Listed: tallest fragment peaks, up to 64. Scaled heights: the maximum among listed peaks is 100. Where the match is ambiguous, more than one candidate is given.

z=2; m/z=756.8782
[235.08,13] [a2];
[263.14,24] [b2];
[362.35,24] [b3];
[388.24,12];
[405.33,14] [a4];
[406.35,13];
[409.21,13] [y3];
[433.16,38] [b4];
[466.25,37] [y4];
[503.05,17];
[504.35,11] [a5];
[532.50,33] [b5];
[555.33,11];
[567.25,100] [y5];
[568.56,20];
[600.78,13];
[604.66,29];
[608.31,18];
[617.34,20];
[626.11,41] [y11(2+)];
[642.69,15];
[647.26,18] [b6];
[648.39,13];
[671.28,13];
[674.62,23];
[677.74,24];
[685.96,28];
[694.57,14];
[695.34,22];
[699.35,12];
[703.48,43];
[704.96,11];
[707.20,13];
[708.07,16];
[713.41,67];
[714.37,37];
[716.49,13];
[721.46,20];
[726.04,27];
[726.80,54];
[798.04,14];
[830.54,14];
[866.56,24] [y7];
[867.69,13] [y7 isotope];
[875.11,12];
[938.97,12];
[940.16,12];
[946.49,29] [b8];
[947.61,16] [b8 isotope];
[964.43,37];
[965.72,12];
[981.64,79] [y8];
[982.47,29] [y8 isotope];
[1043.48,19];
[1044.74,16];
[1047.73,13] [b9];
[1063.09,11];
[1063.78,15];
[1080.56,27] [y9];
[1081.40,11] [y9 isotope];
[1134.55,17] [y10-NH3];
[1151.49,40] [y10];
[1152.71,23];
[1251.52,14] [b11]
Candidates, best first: {"VYVAVDQK(carb)TGM(ox)SR": 0.80}
Neutral mass: 1511.742 Da

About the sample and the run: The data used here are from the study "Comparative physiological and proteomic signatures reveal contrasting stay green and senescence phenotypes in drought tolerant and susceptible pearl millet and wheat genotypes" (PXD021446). Organisms in this study: Triticum aestivum and [Pennisetum] glaucum subsp. monodii. Cleaved with trypsin. Mass spectrometer: LTQ Orbitrap Elite. Fragmentation method: CID. Low-resolution MS/MS; allow 0.5 m/z on fragment masses.